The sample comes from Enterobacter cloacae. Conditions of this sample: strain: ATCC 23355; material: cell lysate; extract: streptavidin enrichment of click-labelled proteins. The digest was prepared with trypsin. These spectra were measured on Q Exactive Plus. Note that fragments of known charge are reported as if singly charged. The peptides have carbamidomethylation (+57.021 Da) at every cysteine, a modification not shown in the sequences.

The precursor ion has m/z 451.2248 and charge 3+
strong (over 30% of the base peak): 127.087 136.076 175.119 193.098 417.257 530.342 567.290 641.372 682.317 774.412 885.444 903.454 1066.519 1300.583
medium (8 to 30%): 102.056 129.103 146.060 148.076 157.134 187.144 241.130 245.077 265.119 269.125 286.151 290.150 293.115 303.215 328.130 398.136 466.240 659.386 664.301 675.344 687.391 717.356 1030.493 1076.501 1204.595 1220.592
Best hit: NK[Carbamyl]YEDEINKR, 0.80 or [Carbamyl]-NKYEDEINKR, 0.10
Observed mass: 1350.653 Da
Marked peaks for the first candidate: 175.12 (y1); 303.22 (y2); 417.26 (y3); 530.34 (y4); 659.39 (y5); 774.41 (y6); 903.45 (y7); 1066.52 (y8); 286.15 (b2); 641.37 (y5-H2O); 885.44 (y7-H2O); 1220.59 (y9-NH3); 269.13 (b2-NH3); 245.08 (internal ED); 265.12 (internal YE-CO); 293.12 (internal YE); 102.06 (E immonium); 136.08 (Y immonium)